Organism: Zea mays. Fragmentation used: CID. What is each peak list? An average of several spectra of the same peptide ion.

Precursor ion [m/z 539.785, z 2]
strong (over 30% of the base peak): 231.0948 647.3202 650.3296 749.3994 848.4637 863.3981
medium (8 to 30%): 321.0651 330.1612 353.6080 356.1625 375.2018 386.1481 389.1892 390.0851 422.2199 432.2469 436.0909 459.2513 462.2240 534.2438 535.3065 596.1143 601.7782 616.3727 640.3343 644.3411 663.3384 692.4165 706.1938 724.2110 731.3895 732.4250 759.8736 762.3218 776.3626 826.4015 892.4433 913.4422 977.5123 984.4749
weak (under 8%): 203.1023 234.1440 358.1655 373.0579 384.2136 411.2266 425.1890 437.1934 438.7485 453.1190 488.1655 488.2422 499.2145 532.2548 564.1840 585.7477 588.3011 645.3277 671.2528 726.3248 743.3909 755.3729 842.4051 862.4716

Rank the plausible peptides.
#1 TEVVDITSSK (confidence 99%)

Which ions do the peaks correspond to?
a2	203.1023
b2	231.0948
y2	234.1440
b3	330.1612
y7^2	375.2018
b4-H2O	411.2266
y4	422.2199
y5	535.3065
y6	650.3296
y7-H2O	731.3895
y7	749.3994
y8	848.4637
y9	977.5123

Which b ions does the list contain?
b2 and b3.

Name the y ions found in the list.
y2, y4, y5, y6, y7, y8 and y9.

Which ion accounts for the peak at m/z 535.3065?
The signal at m/z 535.3065 is annotated y5: the last 5 residues (ITSSK), charge 1+.